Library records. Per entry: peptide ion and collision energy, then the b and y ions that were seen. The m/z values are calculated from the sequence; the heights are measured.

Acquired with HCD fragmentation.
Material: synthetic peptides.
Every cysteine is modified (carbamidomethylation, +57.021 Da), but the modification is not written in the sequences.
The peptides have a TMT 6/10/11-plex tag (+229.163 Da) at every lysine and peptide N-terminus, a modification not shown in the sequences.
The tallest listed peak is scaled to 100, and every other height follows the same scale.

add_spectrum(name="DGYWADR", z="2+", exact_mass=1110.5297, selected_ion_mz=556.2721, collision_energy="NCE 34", peaks={175.1190: (100, "y1"), 345.1971: (48, "b1"), 937.4253: (46, "b6"), 767.3471: (43, "y6"), 565.2819: (24, "b3"), 547.2623: (19, "y4"), 751.3613: (19, "b4"), 822.3984: (12, "b5"), 361.1830: (5, "y3"), 402.2186: (4, "b2"), 290.1459: (3, "y2"), 710.3256: (2, "y5")})

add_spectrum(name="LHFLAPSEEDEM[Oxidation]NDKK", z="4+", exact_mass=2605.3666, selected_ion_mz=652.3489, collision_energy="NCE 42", peaks={480.3132: (100, "b2"), 343.2543: (34, "b1"), 314.1944: (31, "b3 2+"), 367.2704: (31, "y2 2+"), 627.3816: (31, "b3"), 240.6602: (23, "b2 2+"), 740.4656: (11, "b4"), 376.2757: (9, "y1"), 370.7365: (8, "b4 2+"), 481.8054: (6, "y4 2+"), 811.5027: (5, "b5"), 424.7839: (4, "y3 2+"), 733.5336: (4, "y2"), 406.2550: (3, "b5 2+"), 555.3231: (2, "y5 2+"), 619.8444: (2, "y6 2+"), 849.9164: (2, "y10 2+"), 677.3578: (1, "y7 2+"), 741.8792: (1, "y8 2+"), 962.6035: (1, "y4")})

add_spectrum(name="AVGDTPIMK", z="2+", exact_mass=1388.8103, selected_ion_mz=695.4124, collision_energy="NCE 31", peaks={572.3242: (100, "b4"), 818.5007: (72, "y5"), 717.4531: (52, "y4"), 673.3718: (50, "b5"), 301.2073: (38, "b1"), 376.2757: (36, "y1"), 990.5491: (32, "y7"), 400.2757: (30, "b2"), 507.3162: (23, "y2"), 1089.6176: (21, "y8"), 883.5087: (14, "b7"), 1014.5491: (12, "b8"), 457.2972: (8, "b3"), 933.5276: (7, "y6"), 620.4003: (3, "y3"), 770.4246: (3, "b6"), 545.3124: (1, "y8 2+")})

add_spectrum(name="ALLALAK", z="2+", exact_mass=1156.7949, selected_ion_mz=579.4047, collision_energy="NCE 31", peaks={631.4340: (100, "y4"), 527.3754: (80, "b3"), 414.2914: (77, "b2"), 560.3969: (63, "y3"), 744.5181: (62, "y5"), 301.2073: (61, "b1"), 598.4125: (61, "b4"), 447.3128: (58, "y2"), 711.4966: (50, "b5"), 857.6022: (46, "y6"), 376.2757: (41, "y1"), 782.5338: (31, "b6")})

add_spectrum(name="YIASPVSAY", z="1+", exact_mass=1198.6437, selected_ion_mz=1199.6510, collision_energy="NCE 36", peaks={393.2336: (100, "b1"), 506.3176: (71, "b2"), 577.3547: (71, "b3"), 664.3867: (44, "b4"), 860.5079: (6, "b6"), 947.5400: (4, "b7"), 182.0812: (3, "y1"), 536.2715: (3, "y5"), 761.4395: (2, "b5"), 340.1503: (1, "y3")})

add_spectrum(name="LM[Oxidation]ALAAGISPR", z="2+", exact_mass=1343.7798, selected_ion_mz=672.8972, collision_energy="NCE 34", peaks={343.2543: (100, "b1"), 272.1717: (29, "y2"), 671.3835: (27, "y7"), 855.5047: (23, "y9"), 175.1190: (22, "y1"), 873.5065: (21, "b7"), 359.2037: (17, "y3"), 600.3464: (17, "y6"), 784.4676: (17, "y8"), 674.4108: (16, "b4"), 490.2897: (13, "b2"), 529.3093: (13, "y5"), 561.3268: (11, "b3"), 1002.5401: (11, "y10"), 1073.6227: (11, "b9"), 745.4479: (10, "b5"), 986.5906: (9, "b8"), 816.4851: (8, "b6"), 472.2878: (4, "y4")})

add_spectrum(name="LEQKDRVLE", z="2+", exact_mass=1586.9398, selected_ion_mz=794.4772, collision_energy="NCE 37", peaks={516.3140: (100, "y4"), 1072.6403: (62, "b5"), 614.8743: (51, "b6 2+"), 720.9506: (44, "b8 2+"), 1245.7001: (40, "y8"), 536.8238: (37, "b5 2+"), 1116.6575: (36, "y7"), 343.2543: (27, "b1"), 472.2969: (26, "b2"), 664.4086: (25, "b7 2+"), 558.8323: (17, "y7 2+"), 988.5989: (16, "y6"), 600.3555: (13, "b3"), 631.3409: (10, "y5"), 623.3536: (5, "y8 2+")})

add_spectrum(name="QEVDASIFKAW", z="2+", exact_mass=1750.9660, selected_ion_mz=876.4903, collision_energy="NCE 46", peaks={701.3668: (100, "b4"), 487.2714: (76, "b2"), 358.2288: (50, "b1"), 859.4359: (49, "b6"), 772.4039: (41, "b5"), 586.3398: (21, "b3"), 633.3922: (11, "y3"), 780.4606: (10, "y4"), 972.5200: (9, "b7"), 1119.5884: (8, "b8"), 893.5446: (3, "y5"), 980.5767: (3, "y6"), 1051.6138: (3, "y7"), 205.0972: (2, "y1"), 738.9268: (2, "b9 2+"), 1166.6407: (2, "y8")})

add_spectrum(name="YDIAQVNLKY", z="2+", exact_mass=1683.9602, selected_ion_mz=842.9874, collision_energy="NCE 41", peaks={508.2605: (100, "b2"), 820.4402: (40, "b5"), 692.3817: (34, "b4"), 621.3445: (29, "b3"), 539.3391: (20, "y2"), 1033.5516: (16, "b7"), 766.4661: (15, "y4"), 919.5087: (13, "b6"), 393.2336: (12, "b1"), 652.4232: (11, "y3"), 865.5345: (9, "y5"), 1064.6301: (5, "y7"), 993.5930: (4, "y6"), 1146.6356: (4, "b8"), 752.4504: (2, "b9 2+"), 1177.7142: (2, "y8"), 1292.7412: (2, "y9")})

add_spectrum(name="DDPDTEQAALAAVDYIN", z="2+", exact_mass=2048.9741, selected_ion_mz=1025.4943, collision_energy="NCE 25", peaks={1172.5269: (100, "b9"), 1285.6110: (86, "b10"), 1356.6481: (64, "b11"), 1101.4897: (57, "b8"), 246.1448: (50, "y2"), 1427.6852: (36, "b12"), 345.1971: (29, "b1"), 460.2241: (29, "b2"), 1030.4526: (29, "b7"), 409.2082: (21, "y3"), 524.2351: (21, "y4"), 623.3035: (21, "y5"), 694.3406: (21, "y6"), 765.3777: (21, "y7"), 902.3940: (21, "b6"), 1526.7535: (21, "b13"), 133.0608: (14, "y1"), 672.3038: (14, "b4"), 949.4989: (14, "y9"), 1641.7805: (14, "b14"), 878.4618: (7, "y8")})

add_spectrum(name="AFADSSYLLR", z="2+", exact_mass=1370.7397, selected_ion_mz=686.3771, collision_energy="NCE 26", peaks={738.4145: (100, "y6"), 634.3398: (95, "b4"), 175.1190: (52, "y1"), 1197.6353: (36, "b9"), 1084.5513: (34, "b8"), 1071.5470: (32, "y9"), 971.4672: (30, "b7"), 301.2073: (28, "b1"), 924.4785: (17, "y8"), 808.4039: (16, "b6"), 448.2757: (14, "b2"), 853.4414: (11, "y7"), 519.3129: (6, "b3"), 651.3824: (4, "y5"), 721.3718: (4, "b5"), 401.2871: (3, "y3"), 564.3504: (2, "y4")})

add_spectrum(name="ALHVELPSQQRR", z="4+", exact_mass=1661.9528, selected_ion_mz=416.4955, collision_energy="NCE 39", peaks={414.2914: (100, "b2"), 301.2073: (50, "b1"), 386.2146: (42, "y6 2+"), 276.1788: (30, "b3 2+"), 507.2780: (30, "y8 2+"), 442.7567: (29, "y7 2+"), 551.3503: (27, "b3"), 556.8122: (20, "y9 2+"), 390.2343: (18, "b5 2+"), 175.1190: (16, "y1"), 325.7130: (6, "b4 2+"), 771.4220: (5, "y6"), 446.7763: (4, "b6 2+"), 337.6883: (3, "y5 2+"), 294.1722: (2, "y4 2+"), 417.2302: (2, "y10 3+"), 674.3693: (2, "y5"), 459.2786: (1, "y3"), 625.3416: (1, "y10 2+"), 779.4613: (1, "b5")})

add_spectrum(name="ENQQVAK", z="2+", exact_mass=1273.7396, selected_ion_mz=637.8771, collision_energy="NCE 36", peaks={447.3128: (100, "y2"), 376.2757: (75, "y1"), 729.3729: (69, "b4"), 359.2128: (63, "b1"), 828.4413: (57, "b5"), 546.3813: (53, "y3"), 916.5413: (53, "y6"), 899.4784: (48, "b6"), 473.2557: (26, "b2"), 674.4398: (22, "y4"), 802.4984: (17, "y5")})